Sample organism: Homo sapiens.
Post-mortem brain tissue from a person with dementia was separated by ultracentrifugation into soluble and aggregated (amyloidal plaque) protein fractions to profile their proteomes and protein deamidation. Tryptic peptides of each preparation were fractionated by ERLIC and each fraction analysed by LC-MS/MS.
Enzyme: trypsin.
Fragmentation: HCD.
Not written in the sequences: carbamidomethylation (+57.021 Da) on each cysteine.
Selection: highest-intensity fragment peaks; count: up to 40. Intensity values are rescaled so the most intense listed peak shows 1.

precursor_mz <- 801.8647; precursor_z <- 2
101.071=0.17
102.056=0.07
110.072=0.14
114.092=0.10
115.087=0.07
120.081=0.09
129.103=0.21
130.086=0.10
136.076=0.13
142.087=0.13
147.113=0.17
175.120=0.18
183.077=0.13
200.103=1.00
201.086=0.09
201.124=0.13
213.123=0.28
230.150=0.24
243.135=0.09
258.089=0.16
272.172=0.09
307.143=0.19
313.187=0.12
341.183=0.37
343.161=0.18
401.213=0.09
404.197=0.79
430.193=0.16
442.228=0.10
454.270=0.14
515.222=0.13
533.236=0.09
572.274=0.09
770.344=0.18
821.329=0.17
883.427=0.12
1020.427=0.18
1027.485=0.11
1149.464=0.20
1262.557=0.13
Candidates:
1) (ac)-VAQLEAQCQEPCK (99%)
PTMs: acetylation on the N-terminus; Molecular formula: C65H107N19O24S2; Calculated mass: 1601.7178 Da; Mass error: -1.8 ppm; Protein's organism: Homo sapiens; Neutral mass: 1601.715 Da
Fragment matches:
ion	m/z
y1	147.113
y2	307.143
y3	404.197
y4	533.236
y6	821.329
y8	1020.427
y9	1149.464
y10	1262.557
b1	142.087
b2	213.123
b3	341.183
b4	454.270
y1-H2O	129.103
y1-NH3	130.086
y4-H2O	515.222
a1	114.092
a3	313.187
internal EA-H2O	183.077
internal AQ	200.103
internal EA	201.086
internal LE	243.135
internal PC	258.089
internal AQLE	442.228
immonium Q	101.071
immonium E	102.056